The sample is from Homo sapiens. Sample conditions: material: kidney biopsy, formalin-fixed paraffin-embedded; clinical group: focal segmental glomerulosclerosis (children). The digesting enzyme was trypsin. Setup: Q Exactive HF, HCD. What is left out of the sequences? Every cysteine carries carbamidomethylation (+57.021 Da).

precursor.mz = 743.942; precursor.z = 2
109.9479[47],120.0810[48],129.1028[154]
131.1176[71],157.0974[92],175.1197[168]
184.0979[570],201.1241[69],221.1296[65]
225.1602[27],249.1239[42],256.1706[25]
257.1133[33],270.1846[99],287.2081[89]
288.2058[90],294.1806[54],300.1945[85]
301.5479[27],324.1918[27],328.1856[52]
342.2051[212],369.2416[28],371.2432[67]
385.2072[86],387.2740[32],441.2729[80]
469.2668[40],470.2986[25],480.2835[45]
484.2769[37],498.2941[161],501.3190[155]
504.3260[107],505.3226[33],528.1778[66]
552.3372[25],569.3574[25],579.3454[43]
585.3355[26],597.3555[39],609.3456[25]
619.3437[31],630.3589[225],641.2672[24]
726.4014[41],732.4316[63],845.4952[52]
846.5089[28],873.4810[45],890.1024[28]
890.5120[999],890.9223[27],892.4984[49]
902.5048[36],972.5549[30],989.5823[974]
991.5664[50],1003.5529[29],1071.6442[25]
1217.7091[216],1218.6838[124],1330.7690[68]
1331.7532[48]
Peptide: GVLK[+100.0160]VFLENVIR (90%)
PTMs: succinylation on K4
Chemical formula: C69H115N17O19
Calculated monoisotopic mass: 1485.8555 Da
Share of listed intensity explained: 65%
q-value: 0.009
Taxon: Homo sapiens
Observed mass: 1485.869 Da
Order not fixed by the main ion series: G1-V2, F6-L7
Annotation:
109.9479[47] <?>,120.0810[48] <immonium F>,129.1028[154] <a2>
131.1176[71] <?>,157.0974[92] <b2>,175.1197[168] <y1>
184.0979[570] <?>,201.1241[69] <?>,221.1296[65] <?>
225.1602[27] <?>,249.1239[42] <?>,256.1706[25] <?>
257.1133[33] <?>,270.1846[99] <b3>,287.2081[89] <?>
288.2058[90] <y2>,294.1806[54] <?>,300.1945[85] <internal K[+100.0160]V-CO>
301.5479[27] <?>,324.1918[27] <?>,328.1856[52] <internal K[+100.0160]V>
342.2051[212] <internal LK[+100.0160]>,369.2416[28] <?>,371.2432[67] <?>
385.2072[86] <?>,387.2740[32] <y3>,441.2729[80] <internal VLK[+100.0160]>
469.2668[40] <?>,470.2986[25] <a4>,480.2835[45] <b4-H2O>
484.2769[37] <?>,498.2941[161] <b4>,501.3190[155] <y4>
504.3260[107] <?>,505.3226[33] <?>,528.1778[66] <?>
552.3372[25] <?>,569.3574[25] <?>,579.3454[43] <b5-H2O>
585.3355[26] <?>,597.3555[39] <b5>,609.3456[25] <y9 2+>
619.3437[31] <?>,630.3589[225] <y5>,641.2672[24] <?>
726.4014[41] <y6-NH3>,732.4316[63] <?>,845.4952[52] <?>
846.5089[28] <?>,873.4810[45] <y7-NH3>,890.1024[28] <?>
890.5120[999] <y7>,890.9223[27] <?>,892.4984[49] <?>
902.5048[36] <?>,972.5549[30] <y8-NH3>,989.5823[974] <y8>
991.5664[50] <?>,1003.5529[29] <?>,1071.6442[25] <?>
1217.7091[216] <y9>,1218.6838[124] <?>,1330.7690[68] <y10>
1331.7532[48] <?>